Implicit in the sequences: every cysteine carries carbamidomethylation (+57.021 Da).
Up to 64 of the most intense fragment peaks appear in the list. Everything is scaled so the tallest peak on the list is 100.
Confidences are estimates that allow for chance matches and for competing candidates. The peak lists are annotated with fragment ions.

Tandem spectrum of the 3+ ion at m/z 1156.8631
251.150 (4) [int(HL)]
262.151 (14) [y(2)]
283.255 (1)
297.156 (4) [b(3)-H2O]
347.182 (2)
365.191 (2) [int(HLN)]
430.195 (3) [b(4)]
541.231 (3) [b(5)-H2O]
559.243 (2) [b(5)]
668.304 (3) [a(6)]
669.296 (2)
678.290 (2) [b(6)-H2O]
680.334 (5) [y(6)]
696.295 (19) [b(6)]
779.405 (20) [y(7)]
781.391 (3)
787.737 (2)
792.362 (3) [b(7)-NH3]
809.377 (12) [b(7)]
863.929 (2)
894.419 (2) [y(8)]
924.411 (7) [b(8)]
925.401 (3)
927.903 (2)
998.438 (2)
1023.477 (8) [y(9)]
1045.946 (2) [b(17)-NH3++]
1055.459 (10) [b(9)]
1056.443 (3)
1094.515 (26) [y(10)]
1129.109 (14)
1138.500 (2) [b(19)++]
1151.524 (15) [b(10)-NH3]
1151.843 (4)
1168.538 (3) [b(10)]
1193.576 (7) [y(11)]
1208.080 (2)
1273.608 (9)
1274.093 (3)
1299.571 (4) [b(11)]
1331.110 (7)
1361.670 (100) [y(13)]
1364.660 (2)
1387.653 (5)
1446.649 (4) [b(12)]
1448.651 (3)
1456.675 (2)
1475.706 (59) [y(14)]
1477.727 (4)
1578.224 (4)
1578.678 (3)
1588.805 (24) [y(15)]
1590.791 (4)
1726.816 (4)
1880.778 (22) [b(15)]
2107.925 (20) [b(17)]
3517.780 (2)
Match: NTVDEHLDMLMFCHHLNPAVAEDVAFAESR
Confidence: very high
Could also be: nothing close
Calculated monoisotopic mass: 3467.5697 Da; Precursor error: -0.6 ppm; Share of listed intensity explained: 81%; Bonds covered: 19 of 29; Source protein: Urease subunit alpha (ureC1, A0A060HK93); Residues: 315-344; Taxon: Nitrososphaera viennensis; Order not fixed by the main ion series: N1-D4, C13-H15, P18-A19, A25-E28, S29-R30

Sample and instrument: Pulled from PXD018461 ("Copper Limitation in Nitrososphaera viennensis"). The sample comes from Nitrososphaera viennensis EN76. Sample conditions: strain: EN76; material: cells; treatment: copper limitation (TETA chelator); time: 13 days; extract: TRIzol protein extract. Enzyme used for proteolysis: trypsin. Note that the instrument was Q Exactive Plus. The peak lists were processed by MaxQuant, which moves fragments of known charge to their 1+ m/z.